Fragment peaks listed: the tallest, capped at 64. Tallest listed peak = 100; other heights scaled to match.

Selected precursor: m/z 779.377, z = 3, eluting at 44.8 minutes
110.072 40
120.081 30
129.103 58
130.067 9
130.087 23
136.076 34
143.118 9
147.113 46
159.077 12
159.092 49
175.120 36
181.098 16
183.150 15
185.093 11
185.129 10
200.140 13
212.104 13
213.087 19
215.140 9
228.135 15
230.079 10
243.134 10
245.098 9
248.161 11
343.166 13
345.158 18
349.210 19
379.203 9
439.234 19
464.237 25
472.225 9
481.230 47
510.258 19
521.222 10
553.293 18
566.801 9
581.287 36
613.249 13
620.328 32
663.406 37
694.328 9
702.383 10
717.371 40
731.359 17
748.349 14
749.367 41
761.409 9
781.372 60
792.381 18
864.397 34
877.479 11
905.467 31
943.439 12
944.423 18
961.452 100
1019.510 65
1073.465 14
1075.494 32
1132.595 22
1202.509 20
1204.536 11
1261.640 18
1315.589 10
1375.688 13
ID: TGWVHPNINLENPDEGVDTTK
ID confidence: 99%
Mods: none
Chemical formula: C101H154N28O36
Theoretical neutral mass: 2335.1081 Da
Explained intensity: 70%
Cleavages seen: 16 of 20
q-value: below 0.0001
Observed mass: 2335.109 Da
Interpreted peaks: 147.113 (y1); 248.161 (y2); 349.210 (y3); 464.237 (y4); 620.328 (y6); 749.367 (y7); 864.397 (y8); 961.452 (y9); 481.230 (y9++); 1075.494 (y10); 1204.536 (y11); 159.077 (b2); 345.158 (b3); 581.287 (b5); 792.381 (b7); 905.467 (b8); 1019.510 (b9); 510.258 (b9++); 1132.595 (b10); 566.801 (b10++); 1261.640 (b11); 1375.688 (b12); 129.103 (y1-H2O); 130.087 (y1-NH3); 731.359 (y7-H2O); 943.439 (y9-H2O); 944.423 (y9-NH3); 472.225 (y9-H2O++); 553.293 (a5); 185.093 (int PD-CO); 200.140 (int NI-CO); 212.104 (int PN); 213.087 (int PD); 215.140 (int LE-CO); 228.135 (int NI); 243.134 (int LE); 439.234 (int PNIN); 613.249 (int PDEGVD); 110.072 (immonium H); 159.092 (immonium W)

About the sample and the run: Cleaved with trypsin. The spectra were recorded with HCD fragmentation.